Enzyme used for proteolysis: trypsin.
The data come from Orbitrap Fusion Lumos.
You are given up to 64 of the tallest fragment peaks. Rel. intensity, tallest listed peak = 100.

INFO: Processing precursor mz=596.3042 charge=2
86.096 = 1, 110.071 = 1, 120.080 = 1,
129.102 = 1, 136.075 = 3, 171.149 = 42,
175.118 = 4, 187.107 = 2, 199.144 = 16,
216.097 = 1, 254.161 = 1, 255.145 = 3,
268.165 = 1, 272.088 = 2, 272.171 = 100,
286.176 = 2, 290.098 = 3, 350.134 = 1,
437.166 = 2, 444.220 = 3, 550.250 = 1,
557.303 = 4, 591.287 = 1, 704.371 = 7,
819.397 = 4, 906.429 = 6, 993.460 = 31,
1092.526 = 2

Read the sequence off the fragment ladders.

Converting the precursor at m/z 596.3042 (2+) to neutral mass gives 1190.594 Da.

y-ion series, C-terminus onward, starting at 19.018 (water plus a proton):
y1 175.118: +156.100 = R
y2 272.171: +97.053 = P
y4 444.220: +172.049 = possibly D + G
y5 557.303: +113.083 = L/I
y6 704.371: +147.068 = F
y7 819.397: +115.026 = D
y8 906.429: +87.032 = S
y9 993.460: +87.031 = S
y10 1092.526: +99.066 = V
Intact peptide (MH+) less the final y ion: 99.08 = V

b ions read from the N-terminal end; the starting point is a proton (1.007):
b2 199.144: +198.137 = possibly V + V
b3 286.176: +87.032 = S

What the steps support is VVSSDFL<gap 172.049>PR; they leave the rest open. Read L as L or I.

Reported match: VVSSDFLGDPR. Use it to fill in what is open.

GD accounts for the 172.049 gap (calc. 172.048).
Total: 1190.593 Da calculated, 1190.594 Da from the precursor.

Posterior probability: 0.99
Peak annotations: 272.171 [y2]; 171.149 [a2]; 993.460 [y9]; 199.144 [b2]; 704.371 [y6]; 906.429 [y8]; 557.303 [y5]; 819.397 [y7]; 175.118 [y1]; 290.098 [SSD internal]; 255.145 [y2-17]; 444.220 [y4]; 1092.526 [y10]; 286.176 [b3]; 437.166 [SSDF internal]; 187.107 [VS internal]; 272.088 [SSD-18 internal]; 86.096 [imm(L/I)]; 120.080 [imm(F)]; 268.165 [b3-18]; 254.161 [y2-18]; 350.134 [SDF internal]